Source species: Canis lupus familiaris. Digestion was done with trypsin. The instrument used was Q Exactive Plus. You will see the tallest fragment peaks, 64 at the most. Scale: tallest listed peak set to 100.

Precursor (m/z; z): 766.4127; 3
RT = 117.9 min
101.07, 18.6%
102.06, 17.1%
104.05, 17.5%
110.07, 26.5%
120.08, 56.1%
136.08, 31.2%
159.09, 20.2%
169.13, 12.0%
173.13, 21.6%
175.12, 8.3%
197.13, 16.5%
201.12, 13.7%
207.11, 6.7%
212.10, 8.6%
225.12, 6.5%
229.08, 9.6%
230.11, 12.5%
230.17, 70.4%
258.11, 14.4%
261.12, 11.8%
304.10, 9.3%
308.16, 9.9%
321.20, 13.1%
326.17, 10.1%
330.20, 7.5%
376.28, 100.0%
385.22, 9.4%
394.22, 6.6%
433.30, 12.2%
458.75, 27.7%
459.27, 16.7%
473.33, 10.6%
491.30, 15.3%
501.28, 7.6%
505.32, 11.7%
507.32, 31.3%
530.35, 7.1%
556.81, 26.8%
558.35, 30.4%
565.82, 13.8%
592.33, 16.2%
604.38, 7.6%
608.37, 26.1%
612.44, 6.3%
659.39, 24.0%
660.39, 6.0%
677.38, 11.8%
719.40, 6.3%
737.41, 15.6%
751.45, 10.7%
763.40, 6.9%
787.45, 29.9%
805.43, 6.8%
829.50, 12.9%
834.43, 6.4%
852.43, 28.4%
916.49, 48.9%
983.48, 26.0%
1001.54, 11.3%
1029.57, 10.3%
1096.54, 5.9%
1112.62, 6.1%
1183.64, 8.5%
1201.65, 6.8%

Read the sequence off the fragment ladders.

The precursor appears at m/z 766.4127 with charge 3+; its neutral mass is 2296.216 Da.

y-ion ladder, read starting at the C-terminus, from H2O plus a proton (19.018):
y1 376.28: +357.26 = K(+229.16)
y2 507.32: +131.04 = M
y3 608.37: +101.05 = T
y4 737.41: +129.04 = E
y5 852.43: +115.02 = D
y6 983.48: +131.05 = M
Taking the last y ion from MH+ leaves 1313.74 = an unresolved gap

The b series goes from the N-terminus, and its starting value is a proton (1.007):
b ion 558.35: +557.34 = an unresolved gap
b ion 659.39: +101.04 = T
b ion 787.45: +128.06 = Q
b ion 916.49: +129.04 = E
b ion 1029.57: +113.08 = L/I
b ion 1201.65: +172.08 = a gap that could be A + T

Across the two ladders, b 1201.65 to the complement of y 983.48: 113.10 = L/I

These singly charged ions give only part of the sequence: <557.34>TQEL<172.08>LMDETMK[TMT6plex]. Mass does not tell L from I, so L stands for either.

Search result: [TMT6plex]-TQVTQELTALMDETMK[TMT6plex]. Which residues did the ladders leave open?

Gap 557.34 -> [TMT6plex]-TQV (557.338)
Gap 172.08 -> TA (172.085)
The whole peptide comes to 2296.206 Da, against 2296.216 measured.

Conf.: 99%
Assignments: 376.28 [y1], 230.17 [cleaved tag], 916.49 [b6], 507.32 [y2], 558.35 [b3], 787.45 [b5], 852.43 [y5], 608.37 [y3], 983.48 [y6], 659.39 [b4], 101.07 [imm Q], 104.05 [imm M], 102.06 [imm E], 737.41 [y4], 1029.57 [b7], 1183.64 [b9-H2O], 530.35 [a3], 1201.65 [b9], 834.43 [y5-H2O], 719.40 [y4-H2O], 1112.62 [b8-H2O], 1096.54 [y7]